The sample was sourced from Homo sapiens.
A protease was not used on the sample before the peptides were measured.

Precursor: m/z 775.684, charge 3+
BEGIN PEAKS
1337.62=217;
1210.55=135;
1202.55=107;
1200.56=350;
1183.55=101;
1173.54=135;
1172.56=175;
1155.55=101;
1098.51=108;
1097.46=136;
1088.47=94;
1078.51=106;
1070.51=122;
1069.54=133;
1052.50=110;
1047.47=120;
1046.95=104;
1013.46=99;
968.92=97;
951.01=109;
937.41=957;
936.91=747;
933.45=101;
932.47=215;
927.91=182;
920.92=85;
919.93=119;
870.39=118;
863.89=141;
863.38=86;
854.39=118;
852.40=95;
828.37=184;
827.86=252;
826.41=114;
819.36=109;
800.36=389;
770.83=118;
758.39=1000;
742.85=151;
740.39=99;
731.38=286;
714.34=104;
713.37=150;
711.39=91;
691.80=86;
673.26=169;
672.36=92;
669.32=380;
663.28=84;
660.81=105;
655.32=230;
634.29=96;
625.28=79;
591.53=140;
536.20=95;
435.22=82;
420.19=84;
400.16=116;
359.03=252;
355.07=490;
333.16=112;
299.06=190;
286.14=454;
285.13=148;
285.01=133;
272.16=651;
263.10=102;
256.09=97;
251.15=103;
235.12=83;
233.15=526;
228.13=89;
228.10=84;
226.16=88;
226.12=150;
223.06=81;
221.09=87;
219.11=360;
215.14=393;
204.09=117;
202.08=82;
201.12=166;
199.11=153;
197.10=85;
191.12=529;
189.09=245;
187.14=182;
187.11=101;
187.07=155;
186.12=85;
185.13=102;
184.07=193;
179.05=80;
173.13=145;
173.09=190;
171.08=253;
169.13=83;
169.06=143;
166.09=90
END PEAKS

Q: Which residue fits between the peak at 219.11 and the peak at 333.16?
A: Gap of 114.05 observed, consistent with residue mass 114.04 for asparagine (N).

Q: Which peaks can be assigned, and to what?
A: {"937.41": "b16^2+ isotope", "936.91": "b16^2+", "272.16": "y3-H2O", "191.12": "a2", "233.15": "y2", "215.14": "y2-H2O", "800.36": "b13^2+", "669.32": "y6", "219.11": "b2", "1200.56": "b10", "1337.62": "b11", "932.47": "b8", "927.91": "b16-H2O^2+", "1172.56": "a10", "742.85": "b12^2+", "1097.46": "b19^2+", "870.39": "b15-H2O^2+", "400.16": "int. HFD", "333.16": "b3", "1052.50": "b9-NH3", "1046.95": "b18^2+", "1088.47": "b19-H2O^2+", "663.28": "b6", "420.19": "b4", "435.22": "y4-H2O"}

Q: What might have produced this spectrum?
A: FANSQDIRHMHFDGTDYGTL
Confidence: 0.99

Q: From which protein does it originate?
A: Pro-epidermal growth factor (EGF, P01133), residues 487 to 506.

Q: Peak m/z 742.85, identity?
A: You are looking at b12^2+ at m/z 742.85, which corresponds to the first 12 residues (FANSQDIRHMHF), charge 2+.